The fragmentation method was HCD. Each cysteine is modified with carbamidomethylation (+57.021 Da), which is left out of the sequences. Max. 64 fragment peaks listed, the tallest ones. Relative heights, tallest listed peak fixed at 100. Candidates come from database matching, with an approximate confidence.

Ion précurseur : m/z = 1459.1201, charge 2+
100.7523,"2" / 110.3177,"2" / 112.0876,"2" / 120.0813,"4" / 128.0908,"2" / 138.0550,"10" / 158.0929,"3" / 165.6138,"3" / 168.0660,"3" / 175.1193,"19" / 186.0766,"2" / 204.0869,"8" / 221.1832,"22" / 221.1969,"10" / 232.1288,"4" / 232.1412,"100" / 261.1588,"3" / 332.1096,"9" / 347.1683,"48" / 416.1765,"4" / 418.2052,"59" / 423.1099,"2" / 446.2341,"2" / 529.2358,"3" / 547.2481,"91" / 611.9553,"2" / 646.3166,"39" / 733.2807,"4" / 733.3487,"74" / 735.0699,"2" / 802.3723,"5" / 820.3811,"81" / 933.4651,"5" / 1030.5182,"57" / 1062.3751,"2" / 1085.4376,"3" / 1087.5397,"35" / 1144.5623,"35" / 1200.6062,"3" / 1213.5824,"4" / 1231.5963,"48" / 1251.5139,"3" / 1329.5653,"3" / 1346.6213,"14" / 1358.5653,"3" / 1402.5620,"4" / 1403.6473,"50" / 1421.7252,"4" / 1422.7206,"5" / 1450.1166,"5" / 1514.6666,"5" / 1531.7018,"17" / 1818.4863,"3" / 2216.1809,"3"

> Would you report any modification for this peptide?
Yes, it is modified: oxidation on M1.

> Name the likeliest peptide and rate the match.
M(+15.99)CVGFLSGGVDSCQGDSGGPLSSVEADGR
P(correct): 99%

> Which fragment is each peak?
[(175.1193, "y1"), (232.1412, "y2"), (347.1683, "y3"), (418.2052, "y4"), (547.2481, "y5"), (646.3166, "y6"), (733.3487, "y7"), (820.3811, "y8"), (933.4651, "y9"), (1030.5182, "y10"), (1087.5397, "y11"), (1144.5623, "y12"), (1231.5963, "y13"), (1346.6213, "y14"), (1403.6473, "y15"), (1531.7018, "y16"), (158.0929, "y1-17"), (529.2358, "y5-18"), (802.3723, "y8-18"), (1213.5824, "y13-18"), (1514.6666, "y16-17"), (1450.1166, "parent-18^2"), (261.1588, "internal-FL"), (112.0876, "imm. R-17"), (120.0813, "imm. F")]

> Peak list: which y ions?
y1, y2, y3, y4, y5, y6, y7, y8, y9, y10, y11, y12, y13, y14, y15 and y16.